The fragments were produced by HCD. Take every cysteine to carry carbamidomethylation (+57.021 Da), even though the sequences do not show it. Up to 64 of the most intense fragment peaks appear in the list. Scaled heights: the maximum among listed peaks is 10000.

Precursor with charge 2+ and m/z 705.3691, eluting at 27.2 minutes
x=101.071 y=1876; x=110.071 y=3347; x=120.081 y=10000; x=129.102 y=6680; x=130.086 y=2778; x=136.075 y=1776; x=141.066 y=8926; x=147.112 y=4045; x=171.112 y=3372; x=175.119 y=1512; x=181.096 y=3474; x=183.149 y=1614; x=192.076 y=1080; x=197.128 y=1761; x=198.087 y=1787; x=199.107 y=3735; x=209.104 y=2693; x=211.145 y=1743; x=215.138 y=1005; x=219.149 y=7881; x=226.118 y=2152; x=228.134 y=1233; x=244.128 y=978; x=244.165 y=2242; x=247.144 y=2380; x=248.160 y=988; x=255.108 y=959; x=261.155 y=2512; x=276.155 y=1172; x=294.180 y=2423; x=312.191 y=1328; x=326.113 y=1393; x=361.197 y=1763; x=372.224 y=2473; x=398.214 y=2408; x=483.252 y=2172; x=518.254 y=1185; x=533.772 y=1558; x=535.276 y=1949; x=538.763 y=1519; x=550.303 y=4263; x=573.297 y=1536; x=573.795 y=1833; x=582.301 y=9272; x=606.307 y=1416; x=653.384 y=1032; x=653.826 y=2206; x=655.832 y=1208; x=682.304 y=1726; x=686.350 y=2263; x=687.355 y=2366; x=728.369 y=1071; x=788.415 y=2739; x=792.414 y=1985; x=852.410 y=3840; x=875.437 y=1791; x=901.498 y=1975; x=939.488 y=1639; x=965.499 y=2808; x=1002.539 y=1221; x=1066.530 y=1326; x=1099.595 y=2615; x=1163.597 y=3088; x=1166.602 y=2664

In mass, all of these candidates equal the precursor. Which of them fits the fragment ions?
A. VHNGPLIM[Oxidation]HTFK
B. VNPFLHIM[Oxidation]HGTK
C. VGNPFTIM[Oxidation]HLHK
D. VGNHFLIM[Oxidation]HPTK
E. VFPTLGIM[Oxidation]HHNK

Best fit: E
Matches among the b and y ions: 5 for A, 3 for B, 2 for C, 4 for D and 14 for E.

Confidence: confident, 99%
What each peak is:
| m/z | ion |
|---|---|
| 120.081 | imm. F |
| 582.301 | y10^2 |
| 219.149 | a2 |
| 129.102 | y1-18 |
| 550.303 | y10-64^2 |
| 147.112 | y1 |
| 852.410 | y7 |
| 199.107 | int PT |
| 181.096 | int PT-18 |
| 171.112 | int LG |
| 110.071 | imm. H |
| 1163.597 | y10 |
| 965.499 | y8 |
| 130.086 | y1-17 |
| 788.415 | y7-64 |
| 1099.595 | y10-64 |
| 261.155 | y2 |
| 294.180 | int PTL-18 |
| 398.214 | y3 |
| 247.144 | b2 |
| 483.252 | y8^2 |
| 901.498 | y8-64 |
| 535.276 | y4 |
| 573.795 | y10-17^2 |
| 197.128 | int TL-18 |
| 682.304 | y5 |
| 533.772 | y9^2 |
| 573.297 | y10-18^2 |
| 312.191 | int PTL |
| 1066.530 | y9 |
| 1002.539 | y9-64 |
| 655.832 | y11^2 |
| 215.138 | int TL |
| 244.128 | y2-17 |